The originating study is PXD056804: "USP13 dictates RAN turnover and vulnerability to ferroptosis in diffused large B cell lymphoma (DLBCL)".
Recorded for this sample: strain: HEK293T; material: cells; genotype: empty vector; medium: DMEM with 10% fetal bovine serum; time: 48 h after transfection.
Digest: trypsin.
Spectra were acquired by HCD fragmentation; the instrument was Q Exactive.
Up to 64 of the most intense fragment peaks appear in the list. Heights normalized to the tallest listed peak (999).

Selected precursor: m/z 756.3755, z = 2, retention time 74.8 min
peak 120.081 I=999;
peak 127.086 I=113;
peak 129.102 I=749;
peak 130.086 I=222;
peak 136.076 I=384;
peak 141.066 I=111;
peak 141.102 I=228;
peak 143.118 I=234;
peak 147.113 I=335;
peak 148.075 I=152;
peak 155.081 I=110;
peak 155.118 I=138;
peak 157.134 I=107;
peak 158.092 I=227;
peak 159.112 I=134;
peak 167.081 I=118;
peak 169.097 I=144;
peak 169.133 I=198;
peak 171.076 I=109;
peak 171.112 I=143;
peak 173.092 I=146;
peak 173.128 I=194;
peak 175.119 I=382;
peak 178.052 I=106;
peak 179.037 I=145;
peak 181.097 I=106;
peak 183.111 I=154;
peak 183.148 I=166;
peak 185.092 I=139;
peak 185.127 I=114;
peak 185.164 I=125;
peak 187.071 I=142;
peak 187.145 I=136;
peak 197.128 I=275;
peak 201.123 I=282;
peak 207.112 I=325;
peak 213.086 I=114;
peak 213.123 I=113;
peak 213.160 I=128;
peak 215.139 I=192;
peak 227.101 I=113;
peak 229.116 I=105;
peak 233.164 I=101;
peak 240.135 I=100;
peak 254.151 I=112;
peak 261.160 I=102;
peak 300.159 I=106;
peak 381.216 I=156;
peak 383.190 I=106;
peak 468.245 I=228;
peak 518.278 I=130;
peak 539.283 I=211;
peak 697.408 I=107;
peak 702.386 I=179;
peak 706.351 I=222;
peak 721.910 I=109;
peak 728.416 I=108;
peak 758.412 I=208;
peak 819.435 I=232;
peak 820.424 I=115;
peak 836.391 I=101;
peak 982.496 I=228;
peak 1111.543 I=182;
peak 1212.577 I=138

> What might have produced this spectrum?
ADLTEYLSTHYKA
Confidence: 0.99
Could also be: -

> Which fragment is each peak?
{"136.076": "Y immonium", "187.071": "b(2)", "201.123": "y(2)-NH3", "300.159": "b(3)", "381.216": "y(3)", "383.190": "b(4)-H2O", "518.278": "y(4)", "706.351": "y(6)", "819.435": "y(7)", "820.424": "y(7) iso1", "982.496": "y(8)", "1111.543": "y(9)", "1212.577": "y(10)"}